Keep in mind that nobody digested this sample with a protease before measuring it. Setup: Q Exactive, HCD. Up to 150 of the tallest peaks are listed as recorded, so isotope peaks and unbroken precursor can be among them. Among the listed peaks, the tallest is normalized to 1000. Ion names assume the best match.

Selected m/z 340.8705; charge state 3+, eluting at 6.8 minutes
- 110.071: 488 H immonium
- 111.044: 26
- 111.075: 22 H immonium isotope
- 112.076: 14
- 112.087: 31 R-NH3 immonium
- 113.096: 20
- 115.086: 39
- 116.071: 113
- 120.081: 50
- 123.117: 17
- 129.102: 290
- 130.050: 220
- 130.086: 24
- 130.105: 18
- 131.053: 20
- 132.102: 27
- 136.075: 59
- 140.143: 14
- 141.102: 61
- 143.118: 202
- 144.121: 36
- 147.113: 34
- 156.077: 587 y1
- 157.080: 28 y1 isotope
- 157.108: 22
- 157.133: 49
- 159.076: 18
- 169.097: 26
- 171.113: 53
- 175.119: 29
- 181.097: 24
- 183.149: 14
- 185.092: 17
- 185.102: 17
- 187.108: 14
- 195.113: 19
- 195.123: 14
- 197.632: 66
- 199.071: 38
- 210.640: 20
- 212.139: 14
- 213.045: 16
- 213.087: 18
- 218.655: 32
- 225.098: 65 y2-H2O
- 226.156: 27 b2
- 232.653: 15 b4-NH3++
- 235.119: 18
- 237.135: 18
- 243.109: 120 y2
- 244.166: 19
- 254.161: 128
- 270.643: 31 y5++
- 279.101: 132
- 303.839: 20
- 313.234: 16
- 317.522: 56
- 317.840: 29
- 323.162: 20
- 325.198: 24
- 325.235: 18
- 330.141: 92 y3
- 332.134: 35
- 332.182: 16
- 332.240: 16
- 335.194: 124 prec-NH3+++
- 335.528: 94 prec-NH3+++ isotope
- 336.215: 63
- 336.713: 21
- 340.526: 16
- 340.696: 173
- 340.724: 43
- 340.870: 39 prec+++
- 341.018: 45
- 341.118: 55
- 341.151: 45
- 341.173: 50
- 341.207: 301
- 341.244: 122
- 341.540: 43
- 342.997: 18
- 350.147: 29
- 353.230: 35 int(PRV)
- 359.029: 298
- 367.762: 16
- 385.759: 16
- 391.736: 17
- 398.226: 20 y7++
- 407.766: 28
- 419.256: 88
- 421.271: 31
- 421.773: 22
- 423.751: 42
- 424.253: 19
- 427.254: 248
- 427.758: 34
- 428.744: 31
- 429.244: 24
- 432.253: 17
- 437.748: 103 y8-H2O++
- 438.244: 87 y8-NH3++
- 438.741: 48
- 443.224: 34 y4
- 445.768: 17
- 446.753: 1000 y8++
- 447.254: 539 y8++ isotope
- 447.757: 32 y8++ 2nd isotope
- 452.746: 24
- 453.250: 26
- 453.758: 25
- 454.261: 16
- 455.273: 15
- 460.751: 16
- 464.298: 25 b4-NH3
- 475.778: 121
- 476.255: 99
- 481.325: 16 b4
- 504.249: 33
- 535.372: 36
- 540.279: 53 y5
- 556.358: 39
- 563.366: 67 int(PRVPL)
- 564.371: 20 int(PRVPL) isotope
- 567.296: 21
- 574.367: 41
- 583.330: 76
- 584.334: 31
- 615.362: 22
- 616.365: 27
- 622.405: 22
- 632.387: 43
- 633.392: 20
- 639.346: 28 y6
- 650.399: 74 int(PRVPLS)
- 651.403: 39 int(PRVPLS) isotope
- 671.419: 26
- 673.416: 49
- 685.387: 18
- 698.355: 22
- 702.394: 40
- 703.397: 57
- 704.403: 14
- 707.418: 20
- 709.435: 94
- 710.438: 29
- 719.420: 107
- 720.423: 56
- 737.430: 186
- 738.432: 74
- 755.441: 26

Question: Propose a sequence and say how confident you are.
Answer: KPRVPLSSH
Reliability: very high, 99%

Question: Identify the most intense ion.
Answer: m/z 446.753 is assigned as y8++, that is, the last 8 residues (PRVPLSSH), charge 2+.